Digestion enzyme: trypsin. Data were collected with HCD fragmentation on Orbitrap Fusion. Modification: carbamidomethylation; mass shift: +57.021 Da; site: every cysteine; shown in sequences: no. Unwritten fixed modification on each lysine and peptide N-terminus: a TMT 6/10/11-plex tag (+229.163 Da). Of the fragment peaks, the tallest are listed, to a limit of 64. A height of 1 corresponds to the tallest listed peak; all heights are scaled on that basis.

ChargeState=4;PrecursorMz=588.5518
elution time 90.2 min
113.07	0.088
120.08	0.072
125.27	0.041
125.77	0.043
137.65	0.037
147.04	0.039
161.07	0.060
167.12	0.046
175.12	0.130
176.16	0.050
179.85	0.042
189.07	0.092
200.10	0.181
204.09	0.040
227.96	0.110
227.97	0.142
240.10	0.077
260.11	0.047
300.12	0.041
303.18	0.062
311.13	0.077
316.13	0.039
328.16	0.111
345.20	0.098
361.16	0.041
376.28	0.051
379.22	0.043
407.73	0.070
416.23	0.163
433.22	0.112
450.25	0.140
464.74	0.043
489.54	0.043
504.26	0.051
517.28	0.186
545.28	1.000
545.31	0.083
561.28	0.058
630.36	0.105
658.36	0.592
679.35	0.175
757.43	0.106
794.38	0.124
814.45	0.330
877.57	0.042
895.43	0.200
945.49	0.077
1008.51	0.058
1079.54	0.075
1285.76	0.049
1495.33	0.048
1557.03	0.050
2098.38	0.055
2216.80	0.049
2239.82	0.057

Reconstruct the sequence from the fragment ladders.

Precursor m/z = 588.5518, charge = 4+, neutral mass = 2350.178 Da.

Stepping through the y ions from the C-terminus, beginning from water plus a proton (19.018):
y1 175.12: +156.10 = R
y ion 303.18: +128.06 = maybe Q, or A + G; order not shown
y ion 450.25: +147.07 = F
y ion 679.35: +229.10 = maybe Q + T; order not shown
y ion 794.38: +115.03 = D
y ion 895.43: +101.05 = T
y ion 1008.51: +113.08 = L/I
y ion 1079.54: +71.03 = A
The last y ion falls 1271.65 short of MH+, which corresponds to an open gap

b-ion ladder, read starting at the N-terminus, from a single proton (1.007):
b1 345.20: +344.19 = D with the terminal +229.16
b2 416.23: +71.03 = A
b3 545.28: +129.05 = E
b4 658.36: +113.08 = L/I
b5 757.43: +99.07 = V
b6 814.45: +57.02 = G
b7 945.49: +131.04 = M

Between the cleavages of b 945.49 and y 1079.54, by the precursor mass: 327.16 = an open gap

Together the steps give DAELVGM<gap 327.16>ALTD<gap 229.10>F<gap 128.06>R, with each open stretch written as its mass. Leu and Ile weigh the same, so both are written L.

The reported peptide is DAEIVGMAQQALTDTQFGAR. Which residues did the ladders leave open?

327.16 = AQQ (calculated 327.154)
229.10 = TQ (calculated 229.106)
128.06 = GA (calculated 128.059)
Total: 2350.179 Da calculated, 2350.178 Da from the precursor.

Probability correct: 99%
Assignments:
- 120.08: immonium F
- 161.07: internal-GM-CO
- 175.12: y1
- 189.07: internal-GM
- 200.10: internal-AQ
- 260.11: internal-GMA
- 303.18: y3
- 328.16: internal-AQQ
- 345.20: b1
- 416.23: b2
- 433.22: y4-NH3
- 450.25: y4
- 517.28: a3
- 545.28: b3
- 561.28: y5-NH3
- 630.36: a4
- 658.36: b4
- 679.35: y6
- 757.43: b5
- 794.38: y7
- 814.45: b6
- 895.43: y8
- 945.49: b7
- 1008.51: y9
- 1079.54: y10